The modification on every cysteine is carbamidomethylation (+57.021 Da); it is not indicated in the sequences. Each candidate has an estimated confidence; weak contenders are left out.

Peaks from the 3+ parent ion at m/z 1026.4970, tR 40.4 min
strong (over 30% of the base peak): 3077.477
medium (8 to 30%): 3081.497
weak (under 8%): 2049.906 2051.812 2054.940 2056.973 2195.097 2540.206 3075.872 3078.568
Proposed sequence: GYGFITEDKSKENIFFHSNNCTEIVK
Match probability: 0.60
Alternative assignments: none close
Peak annotations:
2195.097 → y18
2540.206 → y21
3077.477 → precursor

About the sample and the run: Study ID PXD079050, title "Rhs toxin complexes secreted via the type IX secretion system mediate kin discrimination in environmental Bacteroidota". Organism of origin: Chryseobacterium nematophagum. Experimental condition: material: culture supernatant (secreted proteins); time: overnight culture; extract: TCA precipitation. The proteins underwent trypsin digestion. Measured on timsTOF HT.